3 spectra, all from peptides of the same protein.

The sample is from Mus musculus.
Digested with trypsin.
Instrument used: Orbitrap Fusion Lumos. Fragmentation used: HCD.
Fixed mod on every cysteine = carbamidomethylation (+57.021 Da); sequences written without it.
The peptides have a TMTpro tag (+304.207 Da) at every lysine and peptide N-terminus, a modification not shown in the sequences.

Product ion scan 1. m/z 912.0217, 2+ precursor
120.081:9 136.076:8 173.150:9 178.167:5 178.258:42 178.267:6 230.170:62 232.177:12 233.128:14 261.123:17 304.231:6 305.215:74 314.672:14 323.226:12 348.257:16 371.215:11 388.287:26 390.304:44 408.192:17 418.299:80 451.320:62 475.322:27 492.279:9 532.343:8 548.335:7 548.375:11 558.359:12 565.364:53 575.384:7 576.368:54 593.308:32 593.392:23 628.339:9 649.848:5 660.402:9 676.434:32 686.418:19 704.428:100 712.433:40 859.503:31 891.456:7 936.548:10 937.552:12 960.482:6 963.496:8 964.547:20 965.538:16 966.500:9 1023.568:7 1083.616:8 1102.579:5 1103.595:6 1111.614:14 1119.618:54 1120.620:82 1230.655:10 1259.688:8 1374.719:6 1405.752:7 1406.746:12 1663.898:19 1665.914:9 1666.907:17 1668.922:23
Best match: LGTQPYFFNK
Assignment confidence: near certain, 99%
Peak labels:
120.081 9 immonium F
136.076 8 immonium Y
173.150 9 none
178.167 5 none
178.258 42 none
178.267 6 none
230.170 62 none
232.177 12 none
233.128 14 internal-PY-CO
261.123 17 internal-PY
304.231 6 none
305.215 74 cleaved tag
314.672 14 none
323.226 12 none
348.257 16 none
371.215 11 none
388.287 26 none
390.304 44 a1
408.192 17 internal-PYF
418.299 80 b1
451.320 62 y1
475.322 27 b2
492.279 9 none
532.343 8 none
548.335 7 y2-NH3
548.375 11 a3
558.359 12 b3-H2O
565.364 53 y2
575.384 7 none
576.368 54 b3
593.308 32 none
593.392 23 none
628.339 9 none
649.848 5 none
660.402 9 none
676.434 32 a4
686.418 19 b4-H2O
704.428 100 b4
712.433 40 y3
859.503 31 y4
891.456 7 none
936.548 10 a6
937.552 12 none
960.482 6 none
963.496 8 none
964.547 20 b6
965.538 16 none
966.500 9 none
1023.568 7 none
1083.616 8 a7
1102.579 5 none
1103.595 6 none
1111.614 14 b7
1119.618 54 y6
1120.620 82 none
1230.655 10 y7-NH3
1259.688 8 none
1374.719 6 none
1405.752 7 y9
1406.746 12 none
1663.898 19 none
1665.914 9 none
1666.907 17 none
1668.922 23 none

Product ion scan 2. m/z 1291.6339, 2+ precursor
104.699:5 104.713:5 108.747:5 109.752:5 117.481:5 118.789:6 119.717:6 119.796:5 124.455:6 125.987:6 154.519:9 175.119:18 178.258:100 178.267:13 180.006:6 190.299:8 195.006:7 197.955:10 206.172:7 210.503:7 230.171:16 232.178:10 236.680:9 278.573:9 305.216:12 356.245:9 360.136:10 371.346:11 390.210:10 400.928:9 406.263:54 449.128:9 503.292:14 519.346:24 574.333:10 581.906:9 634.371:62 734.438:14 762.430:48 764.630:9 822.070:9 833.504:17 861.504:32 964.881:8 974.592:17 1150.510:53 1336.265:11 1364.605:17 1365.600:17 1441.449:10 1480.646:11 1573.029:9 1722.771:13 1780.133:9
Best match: TLDQVLEDVDQCCQALSQR
Assignment confidence: near certain, 99%
Peak labels:
104.699 5 none
104.713 5 none
108.747 5 none
109.752 5 none
117.481 5 none
118.789 6 none
119.717 6 none
119.796 5 none
124.455 6 none
125.987 6 none
154.519 9 none
175.119 18 y1
178.258 100 none
178.267 13 none
180.006 6 none
190.299 8 none
195.006 7 none
197.955 10 none
206.172 7 none
210.503 7 none
230.171 16 none
232.178 10 none
236.680 9 none
278.573 9 none
305.216 12 cleaved tag
356.245 9 none
360.136 10 internal-CQA
371.346 11 none
390.210 10 y3
400.928 9 none
406.263 54 b1
449.128 9 internal-QCC
503.292 14 y4
519.346 24 b2
574.333 10 y5
581.906 9 none
634.371 62 b3
734.438 14 a4
762.430 48 b4
764.630 9 none
822.070 9 none
833.504 17 a5
861.504 32 b5
964.881 8 none
974.592 17 b6
1150.510 53 y9
1336.265 11 none
1364.605 17 y11
1365.600 17 y11 M+1
1441.449 10 none
1480.646 11 none
1573.029 9 none
1722.771 13 none
1780.133 9 none

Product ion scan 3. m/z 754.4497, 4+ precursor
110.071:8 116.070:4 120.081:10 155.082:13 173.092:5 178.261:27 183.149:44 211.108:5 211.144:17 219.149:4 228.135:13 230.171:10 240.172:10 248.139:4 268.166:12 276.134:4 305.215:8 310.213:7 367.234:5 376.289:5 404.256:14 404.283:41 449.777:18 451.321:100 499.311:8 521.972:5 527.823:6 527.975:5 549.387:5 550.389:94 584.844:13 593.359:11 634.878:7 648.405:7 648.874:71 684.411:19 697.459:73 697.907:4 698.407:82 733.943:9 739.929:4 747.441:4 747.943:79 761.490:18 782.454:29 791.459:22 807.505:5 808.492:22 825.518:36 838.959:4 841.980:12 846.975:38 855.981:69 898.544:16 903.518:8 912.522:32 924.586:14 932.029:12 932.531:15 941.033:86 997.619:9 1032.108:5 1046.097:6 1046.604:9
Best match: VPFIHVGNQVVSELGPIVQFVK
Assignment confidence: near certain, 99%
Peak labels:
110.071 8 immonium H
116.070 4 none
120.081 10 immonium F
155.082 13 internal-GP
173.092 5 none
178.261 27 none
183.149 44 internal-PI-CO
211.108 5 none
211.144 17 internal-PI
219.149 4 none
228.135 13 internal-QV
230.171 10 none
240.172 10 none
248.139 4 internal-QF-CO
268.166 12 internal-LGP
276.134 4 internal-QF
305.215 8 cleaved tag
310.213 7 internal-PIV
367.234 5 internal-GPIV
376.289 5 a1
404.256 14 none
404.283 41 b1
449.777 18 b5²⁺
451.321 100 y1
499.311 8 b6²⁺
521.972 5 none
527.823 6 b7²⁺
527.975 5 none
549.387 5 none
550.389 94 y2
584.844 13 b8²⁺
593.359 11 none
634.878 7 none
648.405 7 b3
648.874 71 b9²⁺
684.411 19 internal-PIVQFV
697.459 73 y3
697.907 4 none
698.407 82 b10²⁺
733.943 9 none
739.929 4 none
747.441 4 none
747.943 79 b11²⁺
761.490 18 b4
782.454 29 b12-H2O²⁺
791.459 22 b12²⁺
807.505 5 y4-H2O
808.492 22 y4-NH3
825.518 36 y4
838.959 4 none
841.980 12 none
846.975 38 b13-H2O²⁺
855.981 69 b13²⁺
898.544 16 b5
903.518 8 b14-H2O²⁺
912.522 32 b14²⁺
924.586 14 y5
932.029 12 b15-H2O²⁺
932.531 15 b15-H2O²⁺ M+1
941.033 86 b15²⁺
997.619 9 b6
1032.108 5 none
1046.097 6 b17²⁺
1046.604 9 b17²⁺ M+1

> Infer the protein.
Metaxin-2 (Mtx2, O88441).

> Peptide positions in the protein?
VPFIHVGNQVVSELGPIVQFVK (72-93), TLDQVLEDVDQCCQALSQR (178-196), LGTQPYFFNK (197-206).

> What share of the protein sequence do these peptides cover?
The peptides cover 51 of the 263 residues, i.e. 19%.